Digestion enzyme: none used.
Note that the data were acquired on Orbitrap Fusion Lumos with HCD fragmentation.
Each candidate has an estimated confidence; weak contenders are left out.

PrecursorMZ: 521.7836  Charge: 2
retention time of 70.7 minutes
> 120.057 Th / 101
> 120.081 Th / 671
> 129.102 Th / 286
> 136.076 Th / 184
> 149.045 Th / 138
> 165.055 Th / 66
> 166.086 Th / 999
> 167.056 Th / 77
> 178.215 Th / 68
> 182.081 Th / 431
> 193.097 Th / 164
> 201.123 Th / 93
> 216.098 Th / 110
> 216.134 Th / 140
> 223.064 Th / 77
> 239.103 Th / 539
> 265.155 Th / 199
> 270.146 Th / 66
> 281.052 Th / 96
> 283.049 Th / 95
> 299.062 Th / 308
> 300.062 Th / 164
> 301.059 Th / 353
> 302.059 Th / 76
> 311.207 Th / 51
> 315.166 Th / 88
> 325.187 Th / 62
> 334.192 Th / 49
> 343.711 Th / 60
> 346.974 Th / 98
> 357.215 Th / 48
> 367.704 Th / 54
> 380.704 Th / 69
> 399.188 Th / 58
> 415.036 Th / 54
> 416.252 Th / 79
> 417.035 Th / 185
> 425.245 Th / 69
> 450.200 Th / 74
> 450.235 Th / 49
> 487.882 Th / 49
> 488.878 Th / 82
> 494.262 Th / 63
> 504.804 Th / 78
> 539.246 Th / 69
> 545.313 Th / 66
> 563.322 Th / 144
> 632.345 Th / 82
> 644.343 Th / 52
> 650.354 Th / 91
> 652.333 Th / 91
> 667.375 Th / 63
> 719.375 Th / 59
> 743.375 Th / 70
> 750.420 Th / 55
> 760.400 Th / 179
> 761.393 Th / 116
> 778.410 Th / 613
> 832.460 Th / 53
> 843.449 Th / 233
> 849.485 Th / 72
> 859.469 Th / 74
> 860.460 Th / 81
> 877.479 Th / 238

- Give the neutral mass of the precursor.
  By the relation M = (m/z − 1.00728) × 2, M is 1041.553 Da.

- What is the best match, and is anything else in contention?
  SKLSFSQVF [0.99]

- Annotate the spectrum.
  120.08 [imm(F)], 166.09 [y_1], 201.12 [LS internal], 216.10 [SQ internal], 216.13 [b_2], 265.16 [y_2], 311.21 [b_3-18], 315.17 [SQV internal], 380.70 [b_7-18(2+)], 416.25 [b_4], 450.20 [SFSQ internal], 545.31 [b_5-18], 563.32 [b_5], 632.35 [b_6-18], 650.35 [b_6], 750.42 [a_7], 760.40 [b_7-18], 761.39 [b_7-17], 778.41 [b_7], 849.49 [a_8], 859.47 [b_8-18], 860.46 [b_8-17], 877.48 [b_8]

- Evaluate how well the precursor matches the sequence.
  The calculated value is m/z 521.7820, and the resulting error is +3.0 ppm.

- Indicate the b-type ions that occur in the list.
  b2, b4, b5, b6, b7 and b8.

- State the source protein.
  Anaphase-promoting complex subunit 5 (ANAPC5, Q9UJX4), residues 144 to 152.